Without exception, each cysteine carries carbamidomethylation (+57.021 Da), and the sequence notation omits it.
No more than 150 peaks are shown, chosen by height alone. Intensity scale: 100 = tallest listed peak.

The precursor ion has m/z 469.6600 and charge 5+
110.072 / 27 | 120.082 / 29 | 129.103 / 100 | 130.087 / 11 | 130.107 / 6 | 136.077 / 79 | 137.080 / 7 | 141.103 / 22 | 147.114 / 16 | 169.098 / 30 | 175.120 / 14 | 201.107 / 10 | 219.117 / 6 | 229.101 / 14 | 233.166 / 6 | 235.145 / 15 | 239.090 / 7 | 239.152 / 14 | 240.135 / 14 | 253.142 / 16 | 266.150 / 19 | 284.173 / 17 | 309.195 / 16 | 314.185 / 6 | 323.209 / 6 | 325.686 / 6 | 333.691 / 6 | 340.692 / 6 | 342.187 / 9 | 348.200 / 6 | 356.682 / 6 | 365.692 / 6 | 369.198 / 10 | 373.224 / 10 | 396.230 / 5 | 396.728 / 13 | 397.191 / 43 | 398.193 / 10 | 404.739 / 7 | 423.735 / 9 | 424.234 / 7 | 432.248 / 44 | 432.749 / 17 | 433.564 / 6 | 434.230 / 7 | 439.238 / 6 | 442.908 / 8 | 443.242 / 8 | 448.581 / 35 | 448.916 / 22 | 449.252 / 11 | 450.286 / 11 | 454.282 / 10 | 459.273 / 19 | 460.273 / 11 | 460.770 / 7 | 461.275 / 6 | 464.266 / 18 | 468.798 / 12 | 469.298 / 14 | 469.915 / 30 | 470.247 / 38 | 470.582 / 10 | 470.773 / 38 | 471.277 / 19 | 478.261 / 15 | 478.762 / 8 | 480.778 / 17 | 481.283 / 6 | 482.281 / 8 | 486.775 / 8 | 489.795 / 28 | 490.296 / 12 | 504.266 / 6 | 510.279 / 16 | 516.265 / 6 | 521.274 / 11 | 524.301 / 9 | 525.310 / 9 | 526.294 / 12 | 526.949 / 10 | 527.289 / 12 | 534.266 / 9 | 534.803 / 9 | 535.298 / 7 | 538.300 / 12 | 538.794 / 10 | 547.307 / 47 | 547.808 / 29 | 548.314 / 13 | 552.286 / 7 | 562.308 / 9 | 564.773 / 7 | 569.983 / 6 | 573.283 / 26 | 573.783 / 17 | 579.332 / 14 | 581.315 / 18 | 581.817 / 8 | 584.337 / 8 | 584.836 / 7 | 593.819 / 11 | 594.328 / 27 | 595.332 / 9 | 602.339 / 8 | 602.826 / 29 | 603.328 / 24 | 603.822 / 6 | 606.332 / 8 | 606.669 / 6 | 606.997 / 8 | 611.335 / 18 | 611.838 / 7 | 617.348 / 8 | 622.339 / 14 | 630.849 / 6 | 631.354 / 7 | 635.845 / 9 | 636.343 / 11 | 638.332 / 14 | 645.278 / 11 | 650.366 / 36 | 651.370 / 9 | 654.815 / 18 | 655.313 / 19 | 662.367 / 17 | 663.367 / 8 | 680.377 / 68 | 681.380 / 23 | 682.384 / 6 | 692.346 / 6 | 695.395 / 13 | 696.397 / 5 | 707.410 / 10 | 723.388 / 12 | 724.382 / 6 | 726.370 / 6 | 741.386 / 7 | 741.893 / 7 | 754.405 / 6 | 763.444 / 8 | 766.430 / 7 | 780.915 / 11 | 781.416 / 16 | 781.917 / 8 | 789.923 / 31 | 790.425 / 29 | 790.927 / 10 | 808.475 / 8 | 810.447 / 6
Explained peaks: 147.114 (y1), 284.173 (y2), 454.282 (y4), 680.377 (y6), 340.692 (y6^2), 808.475 (y7), 404.739 (y7^2), 489.795 (y9^2), 547.307 (y10^2), 611.335 (y11^2), 741.386 (y13^2), 789.923 (y14^2), 526.949 (y14^3), 169.098 (b2), 266.150 (b3), 397.191 (b4), 510.279 (b5), 638.332 (b6), 766.430 (b7), 432.248 (b8^2), 480.778 (b9^2), 562.308 (b10^2), 129.103 (y1-18), 130.087 (y1-17), 662.367 (y6-18), 396.230 (y7-17^2), 538.300 (y10-18^2), 538.794 (y10-17^2), 602.339 (y11-18^2), 602.826 (y11-17^2), 780.915 (y14-18^2), 781.416 (y14-17^2), 423.735 (b8-17^2), 141.103 (a2), 369.198 (a4), 482.281 (a5), 201.107 (int(PM-28)), 229.101 (int(PM)), 323.209 (int(KPP)), 342.187 (int(PML)), 470.247 (int(PMLQ)), 695.395 (int(PMLQKP)), 110.072 (imm(H)), 136.077 (imm(Y)), 130.107 (y1-18 13C), 137.080 (imm(Y) 13C), 398.193 (b4 13C), 424.234 (b8-17^2 13C), 432.749 (b8^2 13C), 481.283 (b9^2 13C), 490.296 (y9^2 13C), 547.808 (y10^2 13C), 548.314 (y10^2 13C2), 603.328 (y11-17^2 13C), 611.838 (y11^2 13C), 663.367 (y6-18 13C), 681.380 (y6 13C), 682.384 (y6 13C2), 696.397 (int(PMLQKP) 13C), 741.893 (y13^2 13C), 781.917 (y14-17^2 13C), 790.425 (y14^2 13C), 790.927 (y14^2 13C2)
Best match: PAPMLQKPPYQDGLKPEGIHK
Match confidence: 99%
Also possible: none in contention
Modified residues: none
Elemental formula: C107H170N28O29S
Matched intensity: 54%

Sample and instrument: The biological source of the sample is Homo sapiens. Fragmentation | HCD.